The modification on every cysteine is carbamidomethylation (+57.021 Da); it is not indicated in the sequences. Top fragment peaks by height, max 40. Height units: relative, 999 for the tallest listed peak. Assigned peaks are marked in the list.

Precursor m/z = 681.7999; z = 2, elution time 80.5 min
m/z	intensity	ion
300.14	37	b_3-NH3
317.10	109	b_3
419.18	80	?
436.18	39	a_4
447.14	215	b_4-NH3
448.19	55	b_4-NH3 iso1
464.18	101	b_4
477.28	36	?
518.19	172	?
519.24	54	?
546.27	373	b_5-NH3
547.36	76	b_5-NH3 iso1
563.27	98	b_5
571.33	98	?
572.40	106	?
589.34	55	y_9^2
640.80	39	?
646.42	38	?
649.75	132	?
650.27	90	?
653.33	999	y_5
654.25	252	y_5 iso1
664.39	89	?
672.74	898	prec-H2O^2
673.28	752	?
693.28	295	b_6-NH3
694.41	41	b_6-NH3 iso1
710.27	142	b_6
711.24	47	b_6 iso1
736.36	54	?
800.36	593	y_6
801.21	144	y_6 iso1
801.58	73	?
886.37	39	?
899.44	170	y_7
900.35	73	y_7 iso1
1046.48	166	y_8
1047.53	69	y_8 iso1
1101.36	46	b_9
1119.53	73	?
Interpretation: QGMFVM(ox)PFM(ox)SR
How sure: 0.99
Formula: C59H91N15O16S3 | Calculated mass: 1361.5930 Da | Species: Prymnesium parvum | Residues the ladder does not order: Q1-G2, P7-M9, S10-R11

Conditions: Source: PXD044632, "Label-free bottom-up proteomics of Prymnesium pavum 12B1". Sample from Prymnesium parvum. Experimental condition: strain: 12B1; material: lyophilized cell pellet; extract: tryptic peptides (urea/SDS lysate). The peptides come from proteins digested with trypsin. The instrument in this experiment was Orbitrap Fusion; ions were fragmented by CID. Low-resolution MS/MS; allow 0.5 m/z on fragment masses.